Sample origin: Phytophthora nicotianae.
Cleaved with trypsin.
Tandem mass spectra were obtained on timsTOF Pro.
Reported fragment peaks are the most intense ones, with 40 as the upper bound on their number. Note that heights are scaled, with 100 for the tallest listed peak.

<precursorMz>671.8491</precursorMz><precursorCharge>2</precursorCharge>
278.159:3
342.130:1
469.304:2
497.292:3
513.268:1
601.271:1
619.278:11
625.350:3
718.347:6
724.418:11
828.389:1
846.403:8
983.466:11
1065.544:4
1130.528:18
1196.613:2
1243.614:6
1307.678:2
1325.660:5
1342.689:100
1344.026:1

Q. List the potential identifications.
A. VIFHQVPEDMK
Confidence: 0.99

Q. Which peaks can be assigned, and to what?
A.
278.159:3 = unassigned
342.130:1 = int(PED)
469.304:2 = unassigned
497.292:3 = b4
513.268:1 = unassigned
601.271:1 = y5-H2O
619.278:11 = y5
625.350:3 = b5
718.347:6 = y6
724.418:11 = b6
828.389:1 = y7-H2O
846.403:8 = y7
983.466:11 = y8
1065.544:4 = b9
1130.528:18 = y9
1196.613:2 = unassigned
1243.614:6 = y10
1307.678:2 = unassigned
1325.660:5 = unassigned
1342.689:100 = precursor
1344.026:1 = unassigned

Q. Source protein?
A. GB1/RHD3-type G domain-containing protein (L915_00589, W2HQN5), residues 50 to 60; it is shared, with other genes numbering 2.